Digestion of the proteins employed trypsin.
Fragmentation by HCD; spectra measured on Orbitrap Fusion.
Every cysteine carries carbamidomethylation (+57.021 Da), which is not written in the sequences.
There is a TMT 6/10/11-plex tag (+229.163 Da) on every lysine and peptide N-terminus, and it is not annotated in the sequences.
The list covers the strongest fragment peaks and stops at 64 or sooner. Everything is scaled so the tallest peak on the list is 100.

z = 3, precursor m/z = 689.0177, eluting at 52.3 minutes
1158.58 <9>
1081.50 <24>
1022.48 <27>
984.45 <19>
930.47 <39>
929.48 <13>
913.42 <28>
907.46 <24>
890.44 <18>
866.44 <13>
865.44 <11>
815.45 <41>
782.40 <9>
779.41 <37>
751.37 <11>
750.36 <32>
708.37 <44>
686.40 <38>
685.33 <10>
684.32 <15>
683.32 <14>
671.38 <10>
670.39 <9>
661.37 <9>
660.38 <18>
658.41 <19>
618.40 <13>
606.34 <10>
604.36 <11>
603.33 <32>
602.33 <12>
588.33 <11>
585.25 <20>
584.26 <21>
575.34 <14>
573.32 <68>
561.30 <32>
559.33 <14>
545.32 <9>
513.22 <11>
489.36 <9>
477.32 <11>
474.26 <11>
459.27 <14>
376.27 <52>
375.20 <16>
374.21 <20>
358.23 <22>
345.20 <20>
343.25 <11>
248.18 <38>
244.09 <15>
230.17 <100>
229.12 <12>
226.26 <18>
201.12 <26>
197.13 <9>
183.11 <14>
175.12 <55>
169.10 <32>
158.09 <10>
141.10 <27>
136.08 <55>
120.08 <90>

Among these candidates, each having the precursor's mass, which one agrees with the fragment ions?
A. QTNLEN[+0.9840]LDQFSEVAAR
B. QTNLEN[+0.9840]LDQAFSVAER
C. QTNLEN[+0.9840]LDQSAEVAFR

Answer: B

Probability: 98%
Matched peaks: 120.08 -> imm F; 158.09 -> y1-NH3; 175.12 -> y1; 201.12 -> N[+0.9840]L-CO internal; 229.12 -> N[+0.9840]L internal; 230.17 -> cleaved tag; 244.09 -> DQ internal; 358.23 -> b1; 375.20 -> y3; 459.27 -> b2; 474.26 -> y4; 545.32 -> a3; 561.30 -> y5; 573.32 -> b3; 658.41 -> a4; 686.40 -> b4; 708.37 -> y6; 779.41 -> y7; 815.45 -> b5; 890.44 -> y8-NH3; 907.46 -> y8; 930.47 -> b6; 1022.48 -> y9; 1158.58 -> b8